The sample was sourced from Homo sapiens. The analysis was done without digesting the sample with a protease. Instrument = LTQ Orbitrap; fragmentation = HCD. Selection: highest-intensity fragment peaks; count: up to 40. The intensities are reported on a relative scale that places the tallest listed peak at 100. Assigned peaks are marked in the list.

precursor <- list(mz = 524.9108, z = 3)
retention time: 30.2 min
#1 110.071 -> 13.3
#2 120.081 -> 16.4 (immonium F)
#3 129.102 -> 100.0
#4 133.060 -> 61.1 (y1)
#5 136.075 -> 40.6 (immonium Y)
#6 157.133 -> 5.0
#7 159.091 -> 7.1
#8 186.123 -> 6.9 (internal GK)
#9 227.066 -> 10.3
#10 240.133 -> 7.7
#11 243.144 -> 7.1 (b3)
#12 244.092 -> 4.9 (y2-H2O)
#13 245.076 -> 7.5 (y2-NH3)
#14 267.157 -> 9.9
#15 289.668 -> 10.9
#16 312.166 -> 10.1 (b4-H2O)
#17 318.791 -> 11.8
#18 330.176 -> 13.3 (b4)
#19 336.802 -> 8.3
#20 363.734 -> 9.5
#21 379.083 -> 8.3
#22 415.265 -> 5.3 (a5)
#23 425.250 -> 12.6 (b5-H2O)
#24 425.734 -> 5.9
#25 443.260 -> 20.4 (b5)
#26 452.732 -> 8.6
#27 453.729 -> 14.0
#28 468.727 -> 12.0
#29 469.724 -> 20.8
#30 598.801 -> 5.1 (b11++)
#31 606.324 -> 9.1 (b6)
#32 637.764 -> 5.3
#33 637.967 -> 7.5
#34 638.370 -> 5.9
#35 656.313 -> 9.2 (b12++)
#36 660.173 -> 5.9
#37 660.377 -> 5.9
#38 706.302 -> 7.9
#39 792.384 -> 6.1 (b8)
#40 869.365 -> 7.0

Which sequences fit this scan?
GGKSIYGEKFEDEN, 99%